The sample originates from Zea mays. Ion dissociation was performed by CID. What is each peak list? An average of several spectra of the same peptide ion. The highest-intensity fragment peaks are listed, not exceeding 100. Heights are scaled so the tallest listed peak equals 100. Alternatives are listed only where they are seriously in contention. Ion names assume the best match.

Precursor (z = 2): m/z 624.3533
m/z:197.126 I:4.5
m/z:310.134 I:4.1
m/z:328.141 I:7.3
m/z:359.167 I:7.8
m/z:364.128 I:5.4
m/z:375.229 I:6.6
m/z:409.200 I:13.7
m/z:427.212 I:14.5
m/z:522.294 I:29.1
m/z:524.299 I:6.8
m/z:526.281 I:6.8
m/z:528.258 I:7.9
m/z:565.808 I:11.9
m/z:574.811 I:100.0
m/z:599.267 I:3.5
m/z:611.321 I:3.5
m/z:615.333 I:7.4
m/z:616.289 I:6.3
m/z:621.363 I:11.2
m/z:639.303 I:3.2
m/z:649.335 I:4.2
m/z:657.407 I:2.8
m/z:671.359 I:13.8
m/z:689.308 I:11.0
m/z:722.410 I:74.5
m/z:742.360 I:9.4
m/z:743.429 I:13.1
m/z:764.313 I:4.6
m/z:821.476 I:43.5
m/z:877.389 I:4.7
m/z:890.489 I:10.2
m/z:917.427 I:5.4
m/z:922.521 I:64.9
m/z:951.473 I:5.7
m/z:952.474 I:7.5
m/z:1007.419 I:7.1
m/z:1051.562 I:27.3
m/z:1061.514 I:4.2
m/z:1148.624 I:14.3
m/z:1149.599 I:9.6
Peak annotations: 375.229: y3 +TVR | 522.294: y4 +F | 621.363: y5 +V | 722.410: y6 +T | 821.476: y7 +V | 922.521: y8 +T | 1051.562: y9 +E | 1148.624: y10 +P | 574.811: y10^2 | 197.126: b2 +VP | 427.212: b4 +ET | 526.281: b5 +V | 565.808: y10-H2O^2 | 409.200: b4-H2O | 615.333: precursor-H2O^2 | 310.134: internal PET-H2O | 328.141: internal PET | 528.258: internal PETVT
Proposed peptide: VPETVTVFTVR
How sure: 99%
PTMs: none
Calculated mass: 1246.6921 Da
Matched intensity: 75%
Bonds covered: 8 of 10